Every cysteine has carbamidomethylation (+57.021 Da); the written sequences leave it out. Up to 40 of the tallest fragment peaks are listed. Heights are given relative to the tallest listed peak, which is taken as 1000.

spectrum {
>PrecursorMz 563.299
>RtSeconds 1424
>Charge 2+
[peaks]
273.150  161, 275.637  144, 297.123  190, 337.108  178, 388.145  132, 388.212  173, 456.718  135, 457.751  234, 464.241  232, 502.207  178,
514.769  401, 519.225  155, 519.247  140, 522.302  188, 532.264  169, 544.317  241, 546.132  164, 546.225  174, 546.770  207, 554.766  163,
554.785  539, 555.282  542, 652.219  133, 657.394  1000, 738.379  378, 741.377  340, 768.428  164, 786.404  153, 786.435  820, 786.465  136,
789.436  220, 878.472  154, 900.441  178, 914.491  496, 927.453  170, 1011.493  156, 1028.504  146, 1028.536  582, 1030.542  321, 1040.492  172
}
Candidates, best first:
#1 PNQELRPGSK (prob. 99%)
PTMs: none | Calculated monoisotopic mass: 1124.5938 Da | Explained intensity: 54% | Bonds covered: 6 of 9 | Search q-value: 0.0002 | Peptide ends: one end was not made by the enzyme | Order taken from the database: P7-K10
Matched peaks: 657.394: y6, 786.435: y7, 1028.536: y9, 555.282: prec-17^2 isotope, 554.785: prec-17^2, 914.491: y8, 514.769: y9^2, 738.379: b6, 544.317: y5, 457.751: y8^2, 388.212: y4, 768.428: y7-18, 273.150: y3-18

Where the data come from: Sample details: organism: Macaca fascicularis; material: sperm. For digestion, trypsin was used. The instrument in this experiment was timsTOF Pro.